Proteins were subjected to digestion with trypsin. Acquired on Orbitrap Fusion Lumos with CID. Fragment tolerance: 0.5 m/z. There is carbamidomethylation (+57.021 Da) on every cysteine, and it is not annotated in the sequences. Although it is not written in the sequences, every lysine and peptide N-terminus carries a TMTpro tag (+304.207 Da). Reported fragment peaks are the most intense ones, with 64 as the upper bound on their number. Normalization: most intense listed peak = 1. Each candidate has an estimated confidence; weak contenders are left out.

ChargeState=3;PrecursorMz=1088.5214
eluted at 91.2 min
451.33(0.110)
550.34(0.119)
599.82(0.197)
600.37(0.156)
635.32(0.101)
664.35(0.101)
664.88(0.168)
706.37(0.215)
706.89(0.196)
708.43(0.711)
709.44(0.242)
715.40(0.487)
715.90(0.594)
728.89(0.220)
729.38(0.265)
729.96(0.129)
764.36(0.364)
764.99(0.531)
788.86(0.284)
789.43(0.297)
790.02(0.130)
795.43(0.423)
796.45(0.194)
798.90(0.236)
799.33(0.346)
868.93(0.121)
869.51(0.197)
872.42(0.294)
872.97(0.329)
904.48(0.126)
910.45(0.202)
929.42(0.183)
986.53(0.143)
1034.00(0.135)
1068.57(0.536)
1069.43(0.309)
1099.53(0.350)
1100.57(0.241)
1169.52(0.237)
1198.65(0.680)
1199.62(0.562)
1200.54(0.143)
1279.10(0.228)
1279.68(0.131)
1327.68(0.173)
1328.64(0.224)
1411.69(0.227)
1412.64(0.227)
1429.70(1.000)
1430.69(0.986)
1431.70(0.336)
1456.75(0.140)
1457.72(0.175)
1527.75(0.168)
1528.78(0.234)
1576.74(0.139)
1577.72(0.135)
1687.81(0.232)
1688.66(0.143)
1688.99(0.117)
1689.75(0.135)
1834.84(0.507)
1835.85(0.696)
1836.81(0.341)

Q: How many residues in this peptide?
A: 23 residues.

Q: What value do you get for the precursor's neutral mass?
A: The neutral mass is 3262.542 Da, from (m/z − 1.00728) × 3.

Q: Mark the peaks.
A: 451.33 = y1, 550.34 = b7²⁺, 599.82 = b8²⁺, 664.35 = b9²⁺, 708.43 = y3, 709.44 = y3 13C, 715.40 = y10²⁺, 728.89 = b10²⁺, 764.36 = b11²⁺ or b4-H2O, 788.86 = y11²⁺, 795.43 = y4, 796.45 = y4 13C, 868.93 = y12²⁺, 904.48 = y13²⁺, 910.45 = y5, 929.42 = b5, 986.53 = b6, 1068.57 = y7, 1069.43 = y7 13C, 1099.53 = b7, 1100.57 = b7 13C, 1169.52 = y8, 1198.65 = b8, 1199.62 = b8 13C, 1327.68 = b9, 1411.69 = y10-H2O, 1429.70 = y10, 1430.69 = y10 13C, 1456.75 = b10, 1527.75 = b11, 1576.74 = y11, 1577.72 = y11 13C, 1687.81 = b12, 1688.66 = b12 13C, 1834.84 = b13, 1835.85 = b13 13C

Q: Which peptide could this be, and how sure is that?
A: YAQDFGLVEEACFPYTGTDSPCK
Confidence: almost certain
Other possibilities: none in contention

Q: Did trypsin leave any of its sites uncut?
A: Zero.

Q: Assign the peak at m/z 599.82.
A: m/z 599.82 is assigned as b8²⁺, that is, the first 8 residues (YAQDFGLV), charge 2+.

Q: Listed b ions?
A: b5, b6, b7, b8, b9, b10, b11, b12 and b13.